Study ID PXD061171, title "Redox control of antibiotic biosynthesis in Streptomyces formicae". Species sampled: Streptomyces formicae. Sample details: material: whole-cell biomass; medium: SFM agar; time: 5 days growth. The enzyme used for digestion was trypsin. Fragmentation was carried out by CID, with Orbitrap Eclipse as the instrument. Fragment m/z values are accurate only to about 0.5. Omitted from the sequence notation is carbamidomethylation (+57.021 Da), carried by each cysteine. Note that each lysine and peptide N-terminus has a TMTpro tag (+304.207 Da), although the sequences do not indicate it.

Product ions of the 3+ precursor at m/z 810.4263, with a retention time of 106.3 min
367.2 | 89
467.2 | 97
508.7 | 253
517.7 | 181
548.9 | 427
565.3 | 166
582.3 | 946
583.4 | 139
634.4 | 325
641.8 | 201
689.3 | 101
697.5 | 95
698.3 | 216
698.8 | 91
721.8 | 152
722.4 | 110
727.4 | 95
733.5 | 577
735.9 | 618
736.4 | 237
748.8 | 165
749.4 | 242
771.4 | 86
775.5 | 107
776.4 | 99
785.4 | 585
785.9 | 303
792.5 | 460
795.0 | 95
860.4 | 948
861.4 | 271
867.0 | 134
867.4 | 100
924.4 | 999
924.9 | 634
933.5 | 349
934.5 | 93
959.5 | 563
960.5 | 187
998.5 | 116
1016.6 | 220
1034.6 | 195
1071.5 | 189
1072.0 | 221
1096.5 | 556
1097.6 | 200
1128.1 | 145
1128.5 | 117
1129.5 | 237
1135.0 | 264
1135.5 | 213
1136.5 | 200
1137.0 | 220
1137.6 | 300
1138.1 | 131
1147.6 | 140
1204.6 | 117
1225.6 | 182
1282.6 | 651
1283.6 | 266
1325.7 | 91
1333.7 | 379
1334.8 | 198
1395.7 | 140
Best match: SELVAETLGEHVYDFFLR
Match confidence: almost certain, 99%
Competing matches: none
Mods: only the fixed ones
Calculated monoisotopic mass: 2428.2599 Da
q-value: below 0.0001
Precursor neutral mass: 2428.257 Da
Residues the ladder does not order: S1-L3, A5-E6
Peak assignments: 548.9 is y8 2+ | 565.3 is y4-NH3 | 582.3 is y4 | 583.4 is y4 M+1 | 634.4 is b3 | 641.8 is y10 2+ | 698.3 is y11 2+ | 733.5 is b4 | 735.9 is b11 2+ | 749.4 is y12 2+ | 785.4 is b12 2+ | 860.4 is y6 | 861.4 is y6 M+1 | 867.0 is b13 2+ | 924.4 is b14 2+ | 933.5 is b6 | 934.5 is b6 M+1 | 959.5 is y7 | 960.5 is y7 M+1 | 998.5 is b15 2+ | 1016.6 is b7-H2O | 1034.6 is b7 | 1072.0 is b16 2+ | 1096.5 is y8 | 1097.6 is y8 M+1 | 1128.1 is b17 2+ | 1147.6 is b8 | 1204.6 is b9 | 1225.6 is y9 | 1282.6 is y10 | 1283.6 is y10 M+1 | 1333.7 is b10 | 1334.8 is b10 M+1 | 1395.7 is y11